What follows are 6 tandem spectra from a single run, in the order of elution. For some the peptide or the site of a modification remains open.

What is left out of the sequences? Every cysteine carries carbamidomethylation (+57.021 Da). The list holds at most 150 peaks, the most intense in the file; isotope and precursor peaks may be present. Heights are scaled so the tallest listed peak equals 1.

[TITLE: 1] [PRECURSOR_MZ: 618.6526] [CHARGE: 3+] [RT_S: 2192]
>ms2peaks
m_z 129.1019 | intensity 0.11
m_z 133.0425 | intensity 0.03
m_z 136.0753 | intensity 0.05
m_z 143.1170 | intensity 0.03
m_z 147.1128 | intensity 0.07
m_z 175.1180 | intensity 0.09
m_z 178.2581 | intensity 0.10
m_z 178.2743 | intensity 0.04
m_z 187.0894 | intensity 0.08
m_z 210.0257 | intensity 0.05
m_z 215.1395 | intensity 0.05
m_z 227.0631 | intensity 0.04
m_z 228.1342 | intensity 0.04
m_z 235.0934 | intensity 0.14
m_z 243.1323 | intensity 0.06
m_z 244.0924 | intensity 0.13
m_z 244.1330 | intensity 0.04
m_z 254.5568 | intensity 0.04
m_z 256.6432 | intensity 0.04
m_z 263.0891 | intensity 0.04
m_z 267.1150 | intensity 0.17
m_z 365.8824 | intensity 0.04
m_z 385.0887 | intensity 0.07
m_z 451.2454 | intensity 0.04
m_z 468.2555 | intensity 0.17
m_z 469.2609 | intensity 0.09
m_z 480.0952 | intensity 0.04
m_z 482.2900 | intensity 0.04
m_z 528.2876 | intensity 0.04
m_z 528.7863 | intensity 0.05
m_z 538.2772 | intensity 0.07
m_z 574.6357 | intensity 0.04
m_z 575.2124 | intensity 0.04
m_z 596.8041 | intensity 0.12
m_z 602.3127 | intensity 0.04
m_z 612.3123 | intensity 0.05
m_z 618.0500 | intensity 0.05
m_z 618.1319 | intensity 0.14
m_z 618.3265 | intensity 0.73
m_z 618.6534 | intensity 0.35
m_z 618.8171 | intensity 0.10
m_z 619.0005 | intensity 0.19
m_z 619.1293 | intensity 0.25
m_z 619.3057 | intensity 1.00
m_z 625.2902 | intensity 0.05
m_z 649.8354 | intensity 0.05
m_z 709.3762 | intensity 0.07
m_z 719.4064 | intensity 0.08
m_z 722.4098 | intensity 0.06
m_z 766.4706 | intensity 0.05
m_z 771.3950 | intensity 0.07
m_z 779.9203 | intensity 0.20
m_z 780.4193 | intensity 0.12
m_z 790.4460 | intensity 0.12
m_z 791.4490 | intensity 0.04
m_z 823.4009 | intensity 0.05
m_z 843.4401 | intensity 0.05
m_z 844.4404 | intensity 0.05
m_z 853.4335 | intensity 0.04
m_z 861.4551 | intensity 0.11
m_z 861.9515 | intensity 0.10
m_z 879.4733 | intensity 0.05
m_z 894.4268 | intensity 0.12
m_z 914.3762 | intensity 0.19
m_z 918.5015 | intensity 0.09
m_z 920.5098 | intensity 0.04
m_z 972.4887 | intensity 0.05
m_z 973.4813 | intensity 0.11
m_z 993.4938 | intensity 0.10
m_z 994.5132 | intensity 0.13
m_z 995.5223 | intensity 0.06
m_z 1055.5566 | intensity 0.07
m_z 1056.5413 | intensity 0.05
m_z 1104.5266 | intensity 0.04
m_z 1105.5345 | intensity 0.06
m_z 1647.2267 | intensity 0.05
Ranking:
1. MYDKIFHQADTSLKR selected as M+1	confident, 99%
Monoisotopic mass: 1851.9302 Da | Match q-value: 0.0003 | Protein: Long-chain-fatty-acid--CoA ligase 6 (Acsl6, Q91WC3) | Species: Mus musculus | Precursor neutral mass: 1852.936 Da (M+1 peak)
Labelled peaks:
  136.0753 imm Y
  175.1180 y1
  267.1150 a2
  451.2454 y8-NH3++
  528.2876 y9++
  528.7863 y9++ isotope
  574.6357 y14+++
  612.3123 precursor-H2O+++
  625.2902 b10++
  719.4064 y6
  722.4098 y12++
  779.9203 y13++
  780.4193 y13++ isotope
  790.4460 y7
  791.4490 y7 isotope
  861.4551 y14++
  861.9515 y14++ isotope
  918.5015 y8
  1055.5566 y9

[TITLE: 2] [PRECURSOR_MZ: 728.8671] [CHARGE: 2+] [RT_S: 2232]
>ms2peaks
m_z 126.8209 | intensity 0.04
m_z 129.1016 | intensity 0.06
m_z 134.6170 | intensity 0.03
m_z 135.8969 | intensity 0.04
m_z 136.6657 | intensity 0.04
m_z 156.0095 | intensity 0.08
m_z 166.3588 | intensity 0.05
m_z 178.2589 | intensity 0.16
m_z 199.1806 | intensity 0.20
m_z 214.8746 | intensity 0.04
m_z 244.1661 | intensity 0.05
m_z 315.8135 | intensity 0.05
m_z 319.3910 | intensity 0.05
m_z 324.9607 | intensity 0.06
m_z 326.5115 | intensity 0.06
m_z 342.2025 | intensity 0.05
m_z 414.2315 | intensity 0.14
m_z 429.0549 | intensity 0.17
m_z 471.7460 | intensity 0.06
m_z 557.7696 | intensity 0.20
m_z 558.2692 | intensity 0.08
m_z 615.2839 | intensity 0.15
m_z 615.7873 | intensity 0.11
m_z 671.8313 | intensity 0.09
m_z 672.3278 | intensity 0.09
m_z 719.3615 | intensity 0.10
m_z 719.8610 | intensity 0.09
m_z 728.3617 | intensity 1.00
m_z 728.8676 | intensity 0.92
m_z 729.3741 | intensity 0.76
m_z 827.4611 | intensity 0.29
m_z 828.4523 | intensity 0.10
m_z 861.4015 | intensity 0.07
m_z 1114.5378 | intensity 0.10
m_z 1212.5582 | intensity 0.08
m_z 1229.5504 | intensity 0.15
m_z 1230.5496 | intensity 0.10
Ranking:
1. LLDGDDGPLRCPK selected as M+1	confident, 99%
Monoisotopic mass: 1454.7188 Da | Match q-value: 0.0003 | Protein: Copine-6 (Cpne6, Q9Z140) | Species: Mus musculus | Precursor neutral mass: 1455.720 Da (M+1 peak)
Labelled peaks:
  129.1016 y1-H2O
  199.1806 a2
  244.1661 y2
  342.2025 b3
  414.2315 y7++
  471.7460 y8++
  557.7696 y10++
  558.2692 y10++ isotope
  615.2839 y11++
  615.7873 y11++ isotope
  671.8313 y12++
  672.3278 y12++ isotope
  719.3615 precursor-H2O++
  719.8610 precursor-H2O++ isotope
  827.4611 y7
  1114.5378 y10
  1212.5582 b11
  1229.5504 y11
  1230.5496 y11 isotope

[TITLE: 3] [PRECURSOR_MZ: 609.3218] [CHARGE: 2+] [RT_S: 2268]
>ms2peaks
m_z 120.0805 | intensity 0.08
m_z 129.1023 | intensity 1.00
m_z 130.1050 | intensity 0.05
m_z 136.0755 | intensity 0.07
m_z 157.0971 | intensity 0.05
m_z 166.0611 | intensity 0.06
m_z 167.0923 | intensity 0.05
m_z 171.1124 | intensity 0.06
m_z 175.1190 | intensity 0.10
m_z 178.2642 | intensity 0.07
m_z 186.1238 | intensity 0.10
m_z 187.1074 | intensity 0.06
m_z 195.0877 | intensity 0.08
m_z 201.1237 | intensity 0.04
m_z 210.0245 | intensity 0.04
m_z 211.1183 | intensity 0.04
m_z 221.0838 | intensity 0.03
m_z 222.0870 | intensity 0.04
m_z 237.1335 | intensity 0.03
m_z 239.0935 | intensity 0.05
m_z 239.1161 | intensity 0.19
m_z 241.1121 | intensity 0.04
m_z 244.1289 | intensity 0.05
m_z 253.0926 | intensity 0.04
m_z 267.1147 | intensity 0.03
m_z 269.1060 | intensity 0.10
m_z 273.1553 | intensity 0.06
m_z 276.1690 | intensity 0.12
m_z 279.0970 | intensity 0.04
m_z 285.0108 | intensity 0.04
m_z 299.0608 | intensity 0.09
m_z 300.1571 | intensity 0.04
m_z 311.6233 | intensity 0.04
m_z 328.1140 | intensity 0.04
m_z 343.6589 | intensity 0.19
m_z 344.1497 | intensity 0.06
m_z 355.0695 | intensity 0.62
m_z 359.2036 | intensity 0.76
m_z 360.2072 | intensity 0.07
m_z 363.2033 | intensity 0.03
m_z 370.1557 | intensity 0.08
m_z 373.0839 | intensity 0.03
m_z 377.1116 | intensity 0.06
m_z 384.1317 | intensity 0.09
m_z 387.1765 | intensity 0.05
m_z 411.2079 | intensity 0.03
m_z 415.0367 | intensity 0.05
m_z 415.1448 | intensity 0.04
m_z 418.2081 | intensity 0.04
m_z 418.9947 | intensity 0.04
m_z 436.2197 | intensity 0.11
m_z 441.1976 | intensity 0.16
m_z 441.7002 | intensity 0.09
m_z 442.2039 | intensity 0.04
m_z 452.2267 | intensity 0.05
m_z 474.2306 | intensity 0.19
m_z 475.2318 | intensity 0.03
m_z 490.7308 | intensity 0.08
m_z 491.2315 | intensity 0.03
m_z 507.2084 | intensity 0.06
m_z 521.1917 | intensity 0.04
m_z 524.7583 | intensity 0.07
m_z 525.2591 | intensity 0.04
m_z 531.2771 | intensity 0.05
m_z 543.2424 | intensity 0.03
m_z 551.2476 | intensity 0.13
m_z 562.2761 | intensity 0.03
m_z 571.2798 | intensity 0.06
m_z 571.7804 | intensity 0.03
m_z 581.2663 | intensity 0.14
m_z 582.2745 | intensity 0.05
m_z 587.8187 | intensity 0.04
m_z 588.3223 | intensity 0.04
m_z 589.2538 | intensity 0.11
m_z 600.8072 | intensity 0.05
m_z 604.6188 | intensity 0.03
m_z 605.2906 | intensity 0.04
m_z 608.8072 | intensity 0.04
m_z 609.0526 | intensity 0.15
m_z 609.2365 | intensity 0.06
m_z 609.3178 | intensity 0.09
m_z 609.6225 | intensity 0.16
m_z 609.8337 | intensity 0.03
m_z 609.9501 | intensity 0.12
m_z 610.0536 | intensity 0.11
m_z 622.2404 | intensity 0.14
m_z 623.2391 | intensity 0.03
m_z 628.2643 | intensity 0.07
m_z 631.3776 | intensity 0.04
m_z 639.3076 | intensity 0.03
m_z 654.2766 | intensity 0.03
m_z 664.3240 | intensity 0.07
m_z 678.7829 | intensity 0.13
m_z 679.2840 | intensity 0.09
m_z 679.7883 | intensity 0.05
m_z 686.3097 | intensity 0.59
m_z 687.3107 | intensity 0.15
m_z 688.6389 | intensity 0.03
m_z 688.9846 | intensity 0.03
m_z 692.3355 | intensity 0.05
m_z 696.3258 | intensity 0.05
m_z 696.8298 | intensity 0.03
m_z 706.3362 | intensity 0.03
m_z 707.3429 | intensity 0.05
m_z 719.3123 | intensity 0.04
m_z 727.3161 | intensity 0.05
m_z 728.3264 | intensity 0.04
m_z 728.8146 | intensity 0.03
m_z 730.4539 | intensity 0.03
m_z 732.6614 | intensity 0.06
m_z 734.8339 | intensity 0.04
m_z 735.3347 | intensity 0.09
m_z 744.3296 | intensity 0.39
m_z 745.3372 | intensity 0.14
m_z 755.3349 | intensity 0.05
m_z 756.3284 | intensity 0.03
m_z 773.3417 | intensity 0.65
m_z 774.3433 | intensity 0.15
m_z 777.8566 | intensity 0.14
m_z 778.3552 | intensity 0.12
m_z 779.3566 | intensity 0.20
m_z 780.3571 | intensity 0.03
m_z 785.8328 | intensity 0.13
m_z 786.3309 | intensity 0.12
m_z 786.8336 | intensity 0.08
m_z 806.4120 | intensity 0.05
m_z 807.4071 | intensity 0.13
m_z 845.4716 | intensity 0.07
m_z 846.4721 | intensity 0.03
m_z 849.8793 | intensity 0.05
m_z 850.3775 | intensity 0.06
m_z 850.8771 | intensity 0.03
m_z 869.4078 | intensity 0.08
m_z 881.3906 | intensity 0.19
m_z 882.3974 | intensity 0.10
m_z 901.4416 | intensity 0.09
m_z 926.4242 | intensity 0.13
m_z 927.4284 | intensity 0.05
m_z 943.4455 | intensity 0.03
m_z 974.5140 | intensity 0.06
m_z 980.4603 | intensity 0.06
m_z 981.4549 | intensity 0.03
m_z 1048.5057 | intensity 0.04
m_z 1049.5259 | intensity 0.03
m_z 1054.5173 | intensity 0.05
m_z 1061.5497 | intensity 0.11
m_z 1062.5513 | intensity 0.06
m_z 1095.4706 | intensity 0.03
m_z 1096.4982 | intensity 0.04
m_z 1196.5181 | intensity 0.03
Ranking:
1. [+43.0058]-LSEDVEQVKK	doubtful, 30%
Precursor neutral mass: 1216.629 Da
Labelled peaks:
  129.1023 a1
  130.1050 a1 isotope
  157.0971 b1
  244.1289 b2
  531.2771 y9++
  600.8072 precursor-NH3++
  609.3178 precursor++
  631.3776 y5
  845.4716 y7
  846.4721 y7 isotope
  974.5140 y8
  1061.5497 y9
  1062.5513 y9 isotope

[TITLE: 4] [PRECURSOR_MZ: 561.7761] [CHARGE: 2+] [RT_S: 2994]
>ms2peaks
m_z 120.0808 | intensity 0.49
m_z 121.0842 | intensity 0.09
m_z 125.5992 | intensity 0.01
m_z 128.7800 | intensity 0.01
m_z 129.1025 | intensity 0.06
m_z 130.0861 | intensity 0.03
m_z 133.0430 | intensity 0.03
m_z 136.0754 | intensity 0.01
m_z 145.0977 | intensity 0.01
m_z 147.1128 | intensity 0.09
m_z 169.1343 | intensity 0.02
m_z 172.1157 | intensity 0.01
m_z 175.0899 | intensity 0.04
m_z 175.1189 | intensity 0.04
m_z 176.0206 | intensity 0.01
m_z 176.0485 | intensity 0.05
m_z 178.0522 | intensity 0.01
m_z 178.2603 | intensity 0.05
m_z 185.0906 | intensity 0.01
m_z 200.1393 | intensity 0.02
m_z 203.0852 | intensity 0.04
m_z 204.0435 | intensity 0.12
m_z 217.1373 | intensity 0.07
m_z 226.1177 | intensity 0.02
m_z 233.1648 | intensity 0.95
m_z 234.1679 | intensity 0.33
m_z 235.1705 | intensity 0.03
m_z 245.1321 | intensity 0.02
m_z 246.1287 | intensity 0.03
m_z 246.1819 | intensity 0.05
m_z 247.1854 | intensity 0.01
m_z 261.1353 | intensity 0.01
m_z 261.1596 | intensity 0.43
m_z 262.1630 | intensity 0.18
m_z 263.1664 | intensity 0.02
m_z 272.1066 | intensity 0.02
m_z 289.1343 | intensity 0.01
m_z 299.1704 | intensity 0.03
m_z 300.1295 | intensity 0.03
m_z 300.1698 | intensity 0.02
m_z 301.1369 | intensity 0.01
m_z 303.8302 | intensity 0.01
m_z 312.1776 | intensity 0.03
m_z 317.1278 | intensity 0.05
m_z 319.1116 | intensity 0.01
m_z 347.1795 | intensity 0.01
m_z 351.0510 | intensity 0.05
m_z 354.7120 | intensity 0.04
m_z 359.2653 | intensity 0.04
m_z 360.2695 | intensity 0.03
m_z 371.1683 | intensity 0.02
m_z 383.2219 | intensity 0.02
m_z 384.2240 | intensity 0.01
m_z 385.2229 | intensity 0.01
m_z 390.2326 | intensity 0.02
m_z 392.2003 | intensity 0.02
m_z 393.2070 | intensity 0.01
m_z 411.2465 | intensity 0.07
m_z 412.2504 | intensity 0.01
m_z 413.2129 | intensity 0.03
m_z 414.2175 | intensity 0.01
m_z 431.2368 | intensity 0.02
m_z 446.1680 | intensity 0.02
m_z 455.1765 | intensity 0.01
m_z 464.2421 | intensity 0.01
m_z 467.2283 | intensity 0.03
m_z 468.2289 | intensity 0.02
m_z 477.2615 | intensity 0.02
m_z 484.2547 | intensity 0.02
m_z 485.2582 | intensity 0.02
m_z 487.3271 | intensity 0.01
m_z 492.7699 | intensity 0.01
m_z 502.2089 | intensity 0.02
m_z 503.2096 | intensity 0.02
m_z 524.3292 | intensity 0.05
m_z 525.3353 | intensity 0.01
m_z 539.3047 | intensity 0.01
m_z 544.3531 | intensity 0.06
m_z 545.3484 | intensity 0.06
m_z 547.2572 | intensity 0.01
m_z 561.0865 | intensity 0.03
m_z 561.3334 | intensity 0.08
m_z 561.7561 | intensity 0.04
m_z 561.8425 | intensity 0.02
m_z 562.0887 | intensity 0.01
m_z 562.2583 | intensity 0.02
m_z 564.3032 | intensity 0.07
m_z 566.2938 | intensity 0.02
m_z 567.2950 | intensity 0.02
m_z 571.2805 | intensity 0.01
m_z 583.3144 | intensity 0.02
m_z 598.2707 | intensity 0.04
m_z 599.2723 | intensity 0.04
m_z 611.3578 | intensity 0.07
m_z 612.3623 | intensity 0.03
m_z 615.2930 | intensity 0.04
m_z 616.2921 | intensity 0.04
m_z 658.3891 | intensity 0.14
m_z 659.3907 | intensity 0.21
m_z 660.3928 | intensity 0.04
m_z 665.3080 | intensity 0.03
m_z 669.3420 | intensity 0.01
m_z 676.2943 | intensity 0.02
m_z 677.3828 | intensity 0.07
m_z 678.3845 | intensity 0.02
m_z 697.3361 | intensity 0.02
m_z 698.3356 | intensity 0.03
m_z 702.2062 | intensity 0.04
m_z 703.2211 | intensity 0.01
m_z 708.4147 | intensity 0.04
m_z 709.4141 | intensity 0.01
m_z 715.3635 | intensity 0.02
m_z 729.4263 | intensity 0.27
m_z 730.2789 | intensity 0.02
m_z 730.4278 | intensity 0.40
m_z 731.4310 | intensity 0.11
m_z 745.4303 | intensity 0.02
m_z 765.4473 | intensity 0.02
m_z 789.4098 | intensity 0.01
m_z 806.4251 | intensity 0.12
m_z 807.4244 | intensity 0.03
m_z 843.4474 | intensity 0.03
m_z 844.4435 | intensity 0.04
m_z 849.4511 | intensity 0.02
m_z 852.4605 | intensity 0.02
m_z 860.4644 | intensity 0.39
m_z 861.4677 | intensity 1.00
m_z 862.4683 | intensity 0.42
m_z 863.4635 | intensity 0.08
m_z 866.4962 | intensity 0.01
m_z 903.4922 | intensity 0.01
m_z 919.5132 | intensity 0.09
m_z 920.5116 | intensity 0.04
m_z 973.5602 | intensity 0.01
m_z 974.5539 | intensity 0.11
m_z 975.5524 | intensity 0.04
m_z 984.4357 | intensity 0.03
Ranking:
1. [+43.0058]-CIELSSGSVK	tentative, 40%
Precursor neutral mass: 1121.538 Da
Labelled peaks:
  129.1025 y1-H2O
  130.0861 y1-NH3
  133.0430 imm C(cam)
  147.1128 y1
  176.0485 a1
  204.0435 b1
  246.1819 y2
  247.1854 y2 isotope
  289.1343 a2
  317.1278 b2
  390.2326 y4
  446.1680 b3
  477.2615 y5
  564.3032 y6
  677.3828 y7
  678.3845 y7 isotope
  789.4098 y8-NH3
  806.4251 y8
  807.4244 y8 isotope
  919.5132 y9
  920.5116 y9 isotope

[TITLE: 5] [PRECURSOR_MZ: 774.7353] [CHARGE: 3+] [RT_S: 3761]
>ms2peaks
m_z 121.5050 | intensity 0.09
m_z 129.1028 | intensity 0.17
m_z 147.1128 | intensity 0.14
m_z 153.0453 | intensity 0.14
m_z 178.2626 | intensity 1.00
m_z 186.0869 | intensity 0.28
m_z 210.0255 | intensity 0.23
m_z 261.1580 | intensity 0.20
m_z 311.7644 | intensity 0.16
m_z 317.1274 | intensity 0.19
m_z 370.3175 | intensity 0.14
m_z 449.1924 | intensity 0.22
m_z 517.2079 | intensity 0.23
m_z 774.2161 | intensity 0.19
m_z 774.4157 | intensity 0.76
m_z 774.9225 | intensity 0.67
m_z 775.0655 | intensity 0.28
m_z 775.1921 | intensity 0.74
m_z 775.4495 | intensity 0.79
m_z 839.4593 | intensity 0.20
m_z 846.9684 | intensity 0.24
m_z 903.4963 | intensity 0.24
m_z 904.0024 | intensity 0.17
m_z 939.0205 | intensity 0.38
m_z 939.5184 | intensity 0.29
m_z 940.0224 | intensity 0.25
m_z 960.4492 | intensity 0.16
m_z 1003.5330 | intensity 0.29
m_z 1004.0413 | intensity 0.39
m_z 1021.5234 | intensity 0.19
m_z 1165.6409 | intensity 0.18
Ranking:
1. [+43.0058]-AAMEALQSQALHATSQQPLRK	tentative, 40%
Precursor neutral mass: 2321.184 Da
Labelled peaks:
  129.1028 y1-H2O
  147.1128 y1
  186.0869 b2
  317.1274 b3
  517.2079 b5
  903.4963 y16++
  904.0024 y16++ isotope
  939.0205 y17++
  939.5184 y17++ isotope
  940.0224 y17++ 2nd isotope
  1003.5330 y18++
  1004.0413 y18++ isotope
  1165.6409 y10

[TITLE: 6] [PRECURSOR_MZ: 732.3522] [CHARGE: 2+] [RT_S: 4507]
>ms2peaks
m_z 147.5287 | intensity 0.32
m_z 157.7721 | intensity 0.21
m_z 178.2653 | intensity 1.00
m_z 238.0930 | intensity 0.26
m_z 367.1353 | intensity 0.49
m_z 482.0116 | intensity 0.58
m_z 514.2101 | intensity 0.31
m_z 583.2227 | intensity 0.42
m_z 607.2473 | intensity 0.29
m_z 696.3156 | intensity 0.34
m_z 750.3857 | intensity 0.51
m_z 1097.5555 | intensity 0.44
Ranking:
1. [+43.0058]-GHEFSIPFVEMK	tentative, 40%
Precursor neutral mass: 1462.690 Da
Labelled peaks:
  238.0930 b2
  367.1353 b3
  514.2101 b4
  583.2227 b5-H2O
  696.3156 b6-H2O
  750.3857 y6
  1097.5555 y9

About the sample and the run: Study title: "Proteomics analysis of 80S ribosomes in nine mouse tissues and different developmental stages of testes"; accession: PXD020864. The sample was prepared from Mus musculus. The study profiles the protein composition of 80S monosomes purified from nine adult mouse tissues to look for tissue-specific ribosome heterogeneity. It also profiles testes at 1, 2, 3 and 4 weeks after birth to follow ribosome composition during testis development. Sample details: material: brain; time: adult; extract: 80S ribosome (monosome) proteins. Protein digestion was performed with trypsin. Fragment spectra were generated by HCD and measured on Orbitrap Fusion Lumos.